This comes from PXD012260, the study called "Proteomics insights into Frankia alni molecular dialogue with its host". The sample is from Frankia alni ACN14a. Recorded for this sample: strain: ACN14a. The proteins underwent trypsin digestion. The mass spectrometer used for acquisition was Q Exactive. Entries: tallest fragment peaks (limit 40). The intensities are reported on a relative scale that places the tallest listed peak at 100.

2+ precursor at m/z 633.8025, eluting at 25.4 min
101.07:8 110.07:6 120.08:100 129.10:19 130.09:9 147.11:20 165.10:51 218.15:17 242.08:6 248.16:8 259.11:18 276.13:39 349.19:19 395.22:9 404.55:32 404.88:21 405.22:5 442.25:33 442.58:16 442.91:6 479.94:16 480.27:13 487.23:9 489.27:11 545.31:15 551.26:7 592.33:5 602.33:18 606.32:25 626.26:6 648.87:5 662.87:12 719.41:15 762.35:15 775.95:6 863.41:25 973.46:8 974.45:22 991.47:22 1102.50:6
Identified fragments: y1 at 147.11, y2 at 218.15, y3 at 349.19, y5 at 545.31, y6 at 602.33, y8 at 863.41, y9 at 991.47, b2 at 276.13, y1-H2O at 129.10, y1-NH3 at 130.09, y9-H2O at 973.46, y9-NH3 at 974.45, y10-NH3 at 1102.50, y10-H2O++ at 551.26, b2-NH3 at 259.11, b4-H2O at 487.23, imm Q at 101.07, imm F at 120.08
Top candidate: FQQTC[+57.0215]GPVMAK
Est. probability: 99%
PTMs: carbamidomethylation on C5
Theoretical neutral mass: 1265.5897 Da
Precursor error: +0.6 ppm
Explained intensity: 54%
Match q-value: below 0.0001
Precursor neutral mass: 1265.590 Da
Stretches of unproven order: F1-Q2, T4-C5, P7-V8